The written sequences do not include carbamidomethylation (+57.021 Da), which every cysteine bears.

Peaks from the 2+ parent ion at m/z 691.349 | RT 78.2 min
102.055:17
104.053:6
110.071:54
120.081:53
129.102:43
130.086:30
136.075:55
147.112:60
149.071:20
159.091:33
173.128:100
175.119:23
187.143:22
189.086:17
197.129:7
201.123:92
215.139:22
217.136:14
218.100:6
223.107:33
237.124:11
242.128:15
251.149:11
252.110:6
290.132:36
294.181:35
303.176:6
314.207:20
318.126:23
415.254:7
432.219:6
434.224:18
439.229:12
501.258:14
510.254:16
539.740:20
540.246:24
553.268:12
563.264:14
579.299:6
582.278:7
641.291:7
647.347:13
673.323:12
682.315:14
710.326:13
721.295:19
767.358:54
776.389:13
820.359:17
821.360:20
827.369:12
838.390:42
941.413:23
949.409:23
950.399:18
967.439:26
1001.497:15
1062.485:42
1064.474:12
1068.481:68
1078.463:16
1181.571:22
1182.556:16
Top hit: SLLTEAGFESAEK (secure, 99%)
Calculated mass: 1380.6773 Da
Bond coverage: 9 of 12
Protein match: Transcription initiation factor TFIID subunit 8 (TAF8, Q7Z7C8)
Protein positions: 43-55
Taxon: Homo sapiens
Neutral mass: 1380.683 Da
Residues the ladder does not order: S1-L2, S10-E12
Fragment matches:
* 102.055 = imm. E
* 120.081 = imm. F
* 129.102 = y(1)-18
* 130.086 = y(1)-17
* 147.112 = y(1)
* 173.128 = a(2)
* 187.143 = internal LT-28
* 197.129 = internal LT-18
* 201.123 = b(2)
* 215.139 = internal LT
* 314.207 = b(3)
* 415.254 = b(4)
* 434.224 = y(4)
* 563.264 = y(5)
* 582.278 = y(11)-18^2
* 710.326 = y(6)
* 767.358 = y(7)
* 821.360 = y(8)-17
* 838.390 = y(8)
* 950.399 = y(9)-17
* 967.439 = y(9)
* 1068.481 = y(10)
* 1181.571 = y(11)
Probably co-isolated: STLHNWMSEFK [z=2] - b(2) 189.086, y(2) 294.181, b(4) 439.229, y(4) 510.254, b(5) 553.268, y(5) 641.291, y(6) 827.369, y(7) 941.413

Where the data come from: Source organism: Homo sapiens. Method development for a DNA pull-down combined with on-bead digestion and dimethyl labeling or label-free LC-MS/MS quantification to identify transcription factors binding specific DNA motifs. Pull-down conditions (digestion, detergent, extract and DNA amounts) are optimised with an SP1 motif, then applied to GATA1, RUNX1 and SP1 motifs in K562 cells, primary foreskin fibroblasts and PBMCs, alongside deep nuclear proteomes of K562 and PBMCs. Sample conditions: strain: K562; treatment: none (nuclear proteome); extract: nuclear extract, FASP digest; method: label-free, SAX fractionation; fraction: SAX pH 4. Ion dissociation was performed by HCD.